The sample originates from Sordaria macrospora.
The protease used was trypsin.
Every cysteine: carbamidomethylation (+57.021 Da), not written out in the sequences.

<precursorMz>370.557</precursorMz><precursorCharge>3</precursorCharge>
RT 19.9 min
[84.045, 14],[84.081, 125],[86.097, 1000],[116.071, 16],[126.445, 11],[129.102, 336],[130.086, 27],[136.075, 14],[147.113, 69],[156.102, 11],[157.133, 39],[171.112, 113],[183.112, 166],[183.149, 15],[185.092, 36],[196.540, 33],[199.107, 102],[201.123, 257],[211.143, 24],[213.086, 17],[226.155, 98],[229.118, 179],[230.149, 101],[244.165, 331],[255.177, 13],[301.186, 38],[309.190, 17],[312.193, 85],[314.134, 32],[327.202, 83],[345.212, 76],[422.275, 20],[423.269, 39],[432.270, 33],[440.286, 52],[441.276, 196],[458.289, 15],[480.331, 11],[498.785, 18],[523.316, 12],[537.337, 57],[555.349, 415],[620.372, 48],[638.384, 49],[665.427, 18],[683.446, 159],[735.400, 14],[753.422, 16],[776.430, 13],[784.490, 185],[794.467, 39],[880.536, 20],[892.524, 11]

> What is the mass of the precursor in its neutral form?
The value is 1108.649 Da, the product of (m/z − 1.00728) and 3.

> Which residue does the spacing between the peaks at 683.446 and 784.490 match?
The separation is 101.044, consistent with threonine (T) at residue mass 101.048.

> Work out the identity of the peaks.
147.11 y1 +K, 244.17 y2 +P, 345.21 y3 +T, 555.35 y5 +PI, 683.45 y6 +K, 784.49 y7 +T, 441.28 y8²⁺ +P, 498.79 y9²⁺ +D, 229.12 b2 +ID, 129.10 y1-H2O, 130.09 y1-NH3, 226.16 y2-H2O, 327.20 y3-H2O, 440.29 y4-H2O, 537.34 y5-H2O, 665.43 y6-H2O, 432.27 y8-H2O²⁺, 201.12 a2, 171.11 int PT-CO, 183.15 int PI-CO, 185.09 int DP-CO, 199.11 int PT, 211.14 int PI, 213.09 int DP, 230.15 int TK, 312.19 int PIT, 314.13 int DPT, 638.38 int PTKPIT, 84.08 immonium K-NH3, 86.10 immonium L/I

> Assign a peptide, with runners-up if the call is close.
IDPTKPITPK (0.99)

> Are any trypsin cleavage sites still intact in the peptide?
The peptide contains none.

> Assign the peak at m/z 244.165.
m/z 244.165, ion y2, the last 2 residues (PK), charge 1+.

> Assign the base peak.
m/z 86.097 is identified as immonium L/I, representing the immonium ion of leucine or isoleucine.